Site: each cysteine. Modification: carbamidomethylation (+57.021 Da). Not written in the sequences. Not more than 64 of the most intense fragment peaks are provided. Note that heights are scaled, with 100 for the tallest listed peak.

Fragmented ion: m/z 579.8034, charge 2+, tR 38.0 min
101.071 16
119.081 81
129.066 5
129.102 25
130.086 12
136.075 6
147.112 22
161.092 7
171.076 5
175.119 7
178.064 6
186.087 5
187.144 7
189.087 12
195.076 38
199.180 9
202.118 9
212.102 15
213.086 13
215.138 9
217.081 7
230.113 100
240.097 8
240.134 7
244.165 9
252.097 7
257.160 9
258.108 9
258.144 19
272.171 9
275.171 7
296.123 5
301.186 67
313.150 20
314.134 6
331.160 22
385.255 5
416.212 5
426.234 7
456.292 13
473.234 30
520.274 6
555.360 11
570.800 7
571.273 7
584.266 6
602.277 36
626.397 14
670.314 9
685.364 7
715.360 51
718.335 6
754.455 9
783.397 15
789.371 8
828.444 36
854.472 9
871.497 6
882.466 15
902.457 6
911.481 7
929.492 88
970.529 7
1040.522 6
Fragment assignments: 147.112 [y1 +K], 244.165 [y2 +P], 301.186 [y3 +G], 416.212 [y4 +D], 473.234 [y5 +G], 602.277 [y6 +E], 715.360 [y7 +L], 828.444 [y8 +L], 929.492 [y9 +T], 230.113 [b2 +TQ], 331.160 [b3 +T], 129.102 [y1-H2O], 130.086 [y1-NH3], 584.266 [y6-H2O], 911.481 [y9-H2O], 1040.522 [y10-NH3], 520.274 [y10-H2O^2], 212.102 [b2-H2O], 213.086 [b2-NH3], 313.150 [b3-H2O], 314.134 [b3-NH3], 426.234 [b4-H2O], 202.118 [a2], 570.800 [precursor-H2O^2], 187.144 [int(TL-CO)], 215.138 [int(TL)], 101.071 [immonium Q]
Top candidate: TQTLLEGDGPK - 99%
Molecular formula: C49H83N13O19 | Mass error: -0.5 ppm | Backbone bonds with an ion: 9 of 10 | From protein: Cellular retinoic acid-binding protein 1 (CRABP1, P29762) | Location: 97-107 | Precursor neutral mass: 1157.592 Da | Order not fixed by the main ion series: T1-Q2

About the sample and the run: Species of origin: Homo sapiens. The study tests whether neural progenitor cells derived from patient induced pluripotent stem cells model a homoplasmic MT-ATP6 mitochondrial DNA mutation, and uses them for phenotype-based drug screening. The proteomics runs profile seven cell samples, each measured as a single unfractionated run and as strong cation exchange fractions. Sample conditions: method: strong cation exchange fractionation; extract: strong cation exchange peptide fraction; fraction: SCX fraction 3. Fragmentation | HCD.